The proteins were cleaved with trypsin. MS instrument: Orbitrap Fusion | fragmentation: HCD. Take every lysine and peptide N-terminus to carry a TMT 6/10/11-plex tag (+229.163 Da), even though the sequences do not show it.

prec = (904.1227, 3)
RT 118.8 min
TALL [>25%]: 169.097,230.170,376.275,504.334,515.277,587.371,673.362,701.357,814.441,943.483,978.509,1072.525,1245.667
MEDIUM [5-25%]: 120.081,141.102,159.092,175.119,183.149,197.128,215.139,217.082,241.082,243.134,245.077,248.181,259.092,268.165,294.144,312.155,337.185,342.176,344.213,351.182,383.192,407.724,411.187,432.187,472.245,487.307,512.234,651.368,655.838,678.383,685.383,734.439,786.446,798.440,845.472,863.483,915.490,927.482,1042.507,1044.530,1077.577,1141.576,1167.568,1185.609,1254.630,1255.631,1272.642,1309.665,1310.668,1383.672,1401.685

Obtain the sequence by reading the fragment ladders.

The precursor is at m/z 904.1227, its charge is 3+, and its neutral mass is 2709.346 Da.

In the y series, reading runs from the C-terminus and begins at water plus a proton (19.018):
y1 376.275: +357.257 = K(+229.16)
y2 504.334: +128.059 = Q
y3 651.368: +147.034 = M(+15.99)
y4 798.440: +147.072 = F
y5 927.482: +129.042 = E
y6 1042.507: +115.025 = D
y7 1141.576: +99.069 = V
y9 1309.665: +168.089 = a gap (could be A + P, in either order)
Whole peptide (MH+) minus the last y ion: 1400.69 = a gap that this step does not resolve

Here is the b series, read from the N-terminus and starting from a proton (1.007):
b1 344.213: +343.206 = N with the terminal +229.16
b3 515.277: +171.064 = a gap (could be G + N, in either order)
b4 701.357: +186.080 = W
b5 814.441: +113.084 = L/I
b6 943.483: +129.042 = E
b7 1072.525: +129.042 = E
b8 1185.609: +113.084 = L/I
b9 1272.642: +87.033 = S
b10 1401.685: +129.043 = E

Partial sequence: N[171.064 Da]WLEELSE[168.089 Da]VDEFM[+15.9949]QK. Any L could be I.

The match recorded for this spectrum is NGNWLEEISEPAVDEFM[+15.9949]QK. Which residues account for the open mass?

The gap of 171.064 is GN, calculated 171.064.
The gap of 168.089 is PA, calculated 168.090.
Its calculated mass is 2709.336 Da, and the precursor gives 2709.346.

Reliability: 0.99
Annotated peaks: 120.08 (Imm-F), 141.10 (internal PA-28), 159.09 (Imm-W), 169.10 (internal PA), 215.14 (internal LE-28), 217.08 (internal SE), 230.17 (whole tag), 241.08 (internal EE-18), 243.13 (internal LE), 245.08 (internal DE), 259.09 (internal EE), 268.17 (internal PAV), 344.21 (b1), 376.28 (y1), 383.19 (internal PAVD), 487.31 (y2-17), 504.33 (y2), 512.23 (internal PAVDE), 515.28 (b3), 587.37 (y3-64), 651.37 (y3), 673.36 (a4), 701.36 (b4), 734.44 (y4-64), 786.45 (a5), 798.44 (y4), 814.44 (b5), 863.48 (y5-64), 915.49 (a6), 927.48 (y5), 943.48 (b6), 978.51 (y6-64), 1042.51 (y6), 1044.53 (a7), 1072.53 (b7), 1077.58 (y7-64), 1141.58 (y7), 1185.61 (b8), 1245.67 (y9-64), 1254.63 (b9-18), 1255.63 (b9-18 13C), 1272.64 (b9), 1309.67 (y9), 1310.67 (y9 13C), 1383.67 (b10-18), 1401.69 (b10)